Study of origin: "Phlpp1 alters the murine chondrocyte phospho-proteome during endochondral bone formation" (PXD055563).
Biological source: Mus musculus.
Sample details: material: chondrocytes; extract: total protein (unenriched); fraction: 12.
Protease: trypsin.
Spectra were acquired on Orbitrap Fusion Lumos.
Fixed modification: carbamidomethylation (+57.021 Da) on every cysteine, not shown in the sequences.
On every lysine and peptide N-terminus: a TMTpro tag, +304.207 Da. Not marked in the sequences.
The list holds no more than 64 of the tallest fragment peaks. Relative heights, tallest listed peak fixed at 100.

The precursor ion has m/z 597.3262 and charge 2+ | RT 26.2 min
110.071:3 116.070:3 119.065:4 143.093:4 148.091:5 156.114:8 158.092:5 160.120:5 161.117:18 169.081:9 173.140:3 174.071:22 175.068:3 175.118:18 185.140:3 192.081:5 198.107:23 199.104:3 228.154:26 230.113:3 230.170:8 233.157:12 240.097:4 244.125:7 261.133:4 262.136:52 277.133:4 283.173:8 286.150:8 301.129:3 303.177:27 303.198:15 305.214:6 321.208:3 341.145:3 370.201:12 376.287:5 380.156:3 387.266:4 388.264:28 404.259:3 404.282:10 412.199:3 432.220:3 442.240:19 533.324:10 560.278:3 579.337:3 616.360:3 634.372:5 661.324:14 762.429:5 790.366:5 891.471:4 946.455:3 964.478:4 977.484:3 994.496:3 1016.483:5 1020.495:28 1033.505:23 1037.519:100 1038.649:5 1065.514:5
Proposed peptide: VETQEQR (prob. 99%)
Backbone bonds with an ion: 6 of 6
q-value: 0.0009
From protein: Biorientation of chromosomes in cell division protein 1-like 1 (Bod1l, E9Q6J5)
Protein positions: 1721-1727
Order not shown by the fragments: none
Peak annotations:
- 175.118: y1
- 303.177: y2
- 432.220: y3
- 560.278: y4
- 661.324: y5
- 790.366: y6
- 404.282: b1
- 533.324: b2
- 634.372: b3
- 762.429: b4
- 891.471: b5
- 158.092: y1-NH3
- 286.150: y2-NH3
- 616.360: b3-H2O
- 376.287: a1
- 305.214: cleaved tag